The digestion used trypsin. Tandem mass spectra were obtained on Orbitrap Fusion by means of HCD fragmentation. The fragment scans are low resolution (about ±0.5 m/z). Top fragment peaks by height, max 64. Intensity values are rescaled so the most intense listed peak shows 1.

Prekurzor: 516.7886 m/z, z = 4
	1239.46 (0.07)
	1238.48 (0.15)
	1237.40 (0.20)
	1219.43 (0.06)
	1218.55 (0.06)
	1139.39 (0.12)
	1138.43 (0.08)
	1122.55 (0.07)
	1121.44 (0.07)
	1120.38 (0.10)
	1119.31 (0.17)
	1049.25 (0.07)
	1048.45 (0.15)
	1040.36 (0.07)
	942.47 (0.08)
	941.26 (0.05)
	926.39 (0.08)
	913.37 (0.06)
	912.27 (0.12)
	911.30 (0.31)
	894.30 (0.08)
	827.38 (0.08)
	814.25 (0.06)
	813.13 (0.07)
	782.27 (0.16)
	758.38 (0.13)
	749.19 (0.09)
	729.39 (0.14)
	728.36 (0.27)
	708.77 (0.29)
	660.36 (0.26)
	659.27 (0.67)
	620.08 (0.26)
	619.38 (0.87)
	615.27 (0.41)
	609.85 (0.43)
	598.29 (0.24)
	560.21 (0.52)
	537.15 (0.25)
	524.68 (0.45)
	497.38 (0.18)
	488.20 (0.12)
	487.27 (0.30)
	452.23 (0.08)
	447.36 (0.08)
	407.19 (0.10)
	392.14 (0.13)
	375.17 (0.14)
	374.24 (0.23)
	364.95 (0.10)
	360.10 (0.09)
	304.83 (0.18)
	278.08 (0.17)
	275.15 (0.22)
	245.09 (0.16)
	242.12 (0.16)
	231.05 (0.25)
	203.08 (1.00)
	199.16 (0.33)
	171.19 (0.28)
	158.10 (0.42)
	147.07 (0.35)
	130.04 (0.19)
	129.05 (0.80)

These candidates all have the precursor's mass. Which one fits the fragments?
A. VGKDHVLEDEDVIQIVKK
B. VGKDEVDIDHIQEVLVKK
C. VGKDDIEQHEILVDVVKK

VGKDHVLEDEDVIQIVKK, labeled A. Number of matched b and y ions: 16 for A, 5 for B and 6 for C.

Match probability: 99%
Fragment ions: 619.38 b_11²⁺, 129.05 a_2 or y_1-H2O, 615.27 y_5, 147.07 y_1, 487.27 y_4, 728.36 y_6, 537.15 b_5, 598.29 y_5-NH3, 374.24 y_3, 275.15 y_2, 1237.40 b_11, 497.38 b_9²⁺, 1238.48 b_11 M+1, 729.39 y_6 M+1, 488.20 y_4 M+1, 364.95 y_6²⁺, 749.19 b_7, 942.47 y_8, 827.38 y_7, 1122.55 b_10